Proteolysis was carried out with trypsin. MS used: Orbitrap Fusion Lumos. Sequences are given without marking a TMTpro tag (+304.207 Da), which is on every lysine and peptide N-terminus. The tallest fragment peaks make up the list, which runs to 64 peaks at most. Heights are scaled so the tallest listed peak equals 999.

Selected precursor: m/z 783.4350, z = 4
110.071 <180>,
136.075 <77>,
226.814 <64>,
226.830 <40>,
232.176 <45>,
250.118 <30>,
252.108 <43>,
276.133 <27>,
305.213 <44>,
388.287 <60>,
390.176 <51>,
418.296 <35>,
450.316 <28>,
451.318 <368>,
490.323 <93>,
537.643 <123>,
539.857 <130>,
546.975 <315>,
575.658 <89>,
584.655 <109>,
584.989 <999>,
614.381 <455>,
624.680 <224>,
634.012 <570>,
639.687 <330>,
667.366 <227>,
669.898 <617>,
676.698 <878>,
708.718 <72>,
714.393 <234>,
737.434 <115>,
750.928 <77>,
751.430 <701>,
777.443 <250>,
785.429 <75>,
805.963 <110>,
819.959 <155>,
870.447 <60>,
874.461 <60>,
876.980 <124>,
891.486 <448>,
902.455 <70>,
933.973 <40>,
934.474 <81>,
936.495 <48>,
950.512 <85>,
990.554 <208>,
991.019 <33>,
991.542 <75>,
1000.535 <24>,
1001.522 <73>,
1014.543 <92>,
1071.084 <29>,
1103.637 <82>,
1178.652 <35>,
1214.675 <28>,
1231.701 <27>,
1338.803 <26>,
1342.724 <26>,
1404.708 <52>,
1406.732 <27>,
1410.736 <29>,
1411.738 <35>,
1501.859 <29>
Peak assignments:
m/z 110.071: imm. H
m/z 136.075: imm. Y
m/z 252.108: HN internal
m/z 276.133: FQ internal
m/z 305.213: whole tag
m/z 390.176: NFQ internal
m/z 418.296: b1+
m/z 451.318: y1+
m/z 490.323: b3++
m/z 539.857: b4++
m/z 546.975: b8+++
m/z 584.989: b9+++
m/z 614.381: y2+
m/z 634.012: b10+++
m/z 669.898: b6++
m/z 676.698: b11+++
m/z 714.393: b12+++
m/z 751.430: b7++
m/z 777.443: y3+
m/z 785.429: b14+++
m/z 819.959: b8++
m/z 874.461: y4-NH3+
m/z 876.980: b9++
m/z 891.486: y4+
m/z 950.512: b10++
m/z 990.554: y5+
m/z 1014.543: b11++
m/z 1071.084: b12++
m/z 1103.637: y6+
m/z 1214.675: y7-NH3+
m/z 1231.701: y7+
m/z 1501.859: b7+
Ranked matches: {"LKEVMEYHNFQLVNYYK": "high, 99%"}
Calculated monoisotopic mass: 3129.7143 Da
Explained intensity: 75%
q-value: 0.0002
Neutral mass: 3129.711 Da
Stretches of unproven order: K2-E3, M5-E6